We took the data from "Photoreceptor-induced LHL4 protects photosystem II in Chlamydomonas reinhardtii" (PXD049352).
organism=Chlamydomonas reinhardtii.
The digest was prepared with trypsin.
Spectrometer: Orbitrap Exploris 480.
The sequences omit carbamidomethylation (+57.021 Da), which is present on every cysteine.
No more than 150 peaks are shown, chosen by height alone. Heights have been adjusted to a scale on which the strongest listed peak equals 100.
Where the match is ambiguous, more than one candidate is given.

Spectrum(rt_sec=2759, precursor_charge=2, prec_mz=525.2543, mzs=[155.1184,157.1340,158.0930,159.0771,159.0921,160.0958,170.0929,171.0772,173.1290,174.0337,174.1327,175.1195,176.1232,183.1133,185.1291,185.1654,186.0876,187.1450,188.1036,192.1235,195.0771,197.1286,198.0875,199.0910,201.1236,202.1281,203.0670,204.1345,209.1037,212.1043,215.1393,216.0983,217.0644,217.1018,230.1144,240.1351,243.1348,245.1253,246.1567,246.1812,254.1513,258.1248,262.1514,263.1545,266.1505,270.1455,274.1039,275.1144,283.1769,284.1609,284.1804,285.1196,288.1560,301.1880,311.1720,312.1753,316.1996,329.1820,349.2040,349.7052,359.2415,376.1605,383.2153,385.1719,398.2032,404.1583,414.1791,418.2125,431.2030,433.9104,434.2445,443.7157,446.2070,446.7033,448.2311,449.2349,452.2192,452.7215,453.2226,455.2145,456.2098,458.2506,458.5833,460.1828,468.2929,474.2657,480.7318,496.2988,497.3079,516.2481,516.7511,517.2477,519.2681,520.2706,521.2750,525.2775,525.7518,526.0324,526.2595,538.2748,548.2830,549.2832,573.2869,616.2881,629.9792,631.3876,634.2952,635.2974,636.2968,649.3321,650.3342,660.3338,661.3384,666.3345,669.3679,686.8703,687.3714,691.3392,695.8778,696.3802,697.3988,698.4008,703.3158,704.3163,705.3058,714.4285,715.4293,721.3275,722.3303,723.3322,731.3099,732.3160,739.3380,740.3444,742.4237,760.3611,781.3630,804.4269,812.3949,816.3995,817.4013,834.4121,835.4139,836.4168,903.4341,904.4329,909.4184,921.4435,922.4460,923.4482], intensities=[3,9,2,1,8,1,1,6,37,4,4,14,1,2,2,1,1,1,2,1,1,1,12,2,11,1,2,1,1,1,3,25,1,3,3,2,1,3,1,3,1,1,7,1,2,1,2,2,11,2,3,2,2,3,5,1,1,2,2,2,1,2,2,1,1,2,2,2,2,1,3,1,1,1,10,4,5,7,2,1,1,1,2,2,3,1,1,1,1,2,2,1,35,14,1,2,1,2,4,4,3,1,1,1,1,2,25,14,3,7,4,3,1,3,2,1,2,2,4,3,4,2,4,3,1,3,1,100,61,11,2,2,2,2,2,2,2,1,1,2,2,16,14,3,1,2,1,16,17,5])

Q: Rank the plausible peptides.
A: GASLSDAWSR
Match probability: 99%

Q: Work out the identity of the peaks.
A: 158.0930 -> y1-NH3 | 159.0771 -> internal-AS | 159.0921 -> imm(W) | 160.0958 -> imm(W) isotope | 173.1290 -> internal-SL-CO | 174.1327 -> internal-SL-CO isotope | 175.1195 -> y1 | 176.1232 -> y1 isotope | 183.1133 -> internal-SL-H2O | 188.1036 -> a3 | 198.0875 -> b3-H2O | 199.0910 -> b3-H2O isotope | 201.1236 -> internal-SL | 202.1281 -> internal-SL isotope | 203.0670 -> internal-SD | 216.0983 -> b3 | 217.1018 -> b3 isotope | 245.1253 -> y2-NH3 | 258.1248 -> internal-AW | 262.1514 -> y2 | 263.1545 -> y2 isotope | 270.1455 -> internal-SLS-H2O | 274.1039 -> internal-SDA | 288.1560 -> internal-SLS | 301.1880 -> a4 | 311.1720 -> b4-H2O | 312.1753 -> b4-H2O isotope | 329.1820 -> b4 | 398.2032 -> b5-H2O | 431.2030 -> y3-NH3 | 448.2311 -> y3 | 449.2349 -> y3 isotope | 452.2192 -> y8-H2O++ | 460.1828 -> internal-SDAW | 516.2481 -> precursor-H2O++ | 519.2681 -> y4 | 520.2706 -> y4 isotope | 521.2750 -> y4 2nd isotope | 616.2881 -> y5-H2O | 634.2952 -> y5 | 635.2974 -> y5 isotope | 636.2968 -> y5 2nd isotope | 703.3158 -> y6-H2O | 704.3163 -> y6-H2O isotope | 721.3275 -> y6 | 722.3303 -> y6 isotope | 723.3322 -> y6 2nd isotope | 816.3995 -> y7-H2O | 834.4121 -> y7 | 835.4139 -> y7 isotope | 836.4168 -> y7 2nd isotope | 903.4341 -> y8-H2O | 921.4435 -> y8 | 922.4460 -> y8 isotope | 923.4482 -> y8 2nd isotope

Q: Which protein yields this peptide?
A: Photosystem II CP47 reaction center protein (psbB, P37255), residues 295 to 304.